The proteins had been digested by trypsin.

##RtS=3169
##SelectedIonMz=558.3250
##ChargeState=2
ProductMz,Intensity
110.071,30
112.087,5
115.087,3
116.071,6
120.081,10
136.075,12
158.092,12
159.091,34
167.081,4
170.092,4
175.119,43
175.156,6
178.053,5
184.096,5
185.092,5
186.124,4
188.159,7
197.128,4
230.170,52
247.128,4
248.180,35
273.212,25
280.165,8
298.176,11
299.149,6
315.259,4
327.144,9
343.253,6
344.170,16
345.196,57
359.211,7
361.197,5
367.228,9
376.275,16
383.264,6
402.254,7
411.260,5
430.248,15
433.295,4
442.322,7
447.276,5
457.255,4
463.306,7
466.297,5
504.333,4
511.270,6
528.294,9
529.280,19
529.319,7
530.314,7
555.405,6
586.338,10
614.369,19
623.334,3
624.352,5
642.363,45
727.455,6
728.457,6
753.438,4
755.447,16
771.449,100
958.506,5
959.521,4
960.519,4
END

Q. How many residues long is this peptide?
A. 7 residues long.

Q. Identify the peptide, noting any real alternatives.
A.
* [TMT6plex]-DPSLIWR [0.95]

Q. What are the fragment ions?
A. 175.119 (y1) | 361.197 (y2) | 771.449 (y6) | 345.196 (b1) | 529.280 (b3) | 642.363 (b4) | 755.447 (b5) | 158.092 (y1-NH3) | 344.170 (y2-NH3) | 457.255 (y3-NH3) | 753.438 (y6-H2O) | 511.270 (b3-H2O) | 624.352 (b4-H2O) | 614.369 (a4) | 727.455 (a5) | 167.081 (int(PS-H2O)) | 185.092 (int(PS)) | 280.165 (int(PSL-H2O)) | 298.176 (int(PSL)) | 411.260 (int(PSLI)) | 112.087 (imm R-NH3) | 159.091 (imm W) | 230.170 (intact tag)

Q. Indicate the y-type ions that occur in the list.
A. y1, y2 and y6.

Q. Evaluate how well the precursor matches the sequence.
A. The theoretical m/z is 558.3242, which gives an error of +1.5 ppm.